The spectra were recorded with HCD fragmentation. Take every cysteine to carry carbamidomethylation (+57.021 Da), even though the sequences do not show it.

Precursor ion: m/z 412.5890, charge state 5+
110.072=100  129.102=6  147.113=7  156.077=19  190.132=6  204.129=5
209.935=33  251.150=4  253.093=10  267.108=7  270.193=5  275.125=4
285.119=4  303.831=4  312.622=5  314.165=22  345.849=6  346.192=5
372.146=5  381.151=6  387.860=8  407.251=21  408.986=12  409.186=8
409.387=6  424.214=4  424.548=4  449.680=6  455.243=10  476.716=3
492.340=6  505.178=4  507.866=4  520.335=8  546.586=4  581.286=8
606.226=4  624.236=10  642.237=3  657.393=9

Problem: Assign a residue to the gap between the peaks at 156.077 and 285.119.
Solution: Gap of 129.042 observed, consistent with residue mass 129.043 for glutamate (E).

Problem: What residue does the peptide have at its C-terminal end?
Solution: Histidine [H].

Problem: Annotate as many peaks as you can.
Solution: {"110.072": "imm H", "156.077": "y1", "204.129": "b3++", "251.150": "int(IH)", "253.093": "int(HD)", "267.108": "y2-H2O", "270.193": "b2", "275.125": "int(HH)", "285.119": "y2", "303.831": "b7+++", "312.622": "y5++", "372.146": "y6-H2O++", "381.151": "y6++", "387.860": "b9+++", "407.251": "b3", "408.986": "p-H2O^5", "409.186": "p-NH3^5", "409.387": "p-NH3^5 isotope", "449.680": "y7++", "455.243": "b7++", "492.340": "a4", "505.178": "int(HDHD)", "520.335": "b4", "546.586": "b13+++", "581.286": "b9++", "606.226": "y5-H2O", "624.236": "y5", "657.393": "b5"}

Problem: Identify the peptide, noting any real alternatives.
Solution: RIHIHHDHDHHSDHEH
Est. probability: 0.99

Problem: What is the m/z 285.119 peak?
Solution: The ion y2 gives the peak at m/z 285.119; it corresponds to the last 2 residues (EH), charge 1+.

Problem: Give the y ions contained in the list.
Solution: y1, y2, y5, y6 and y7.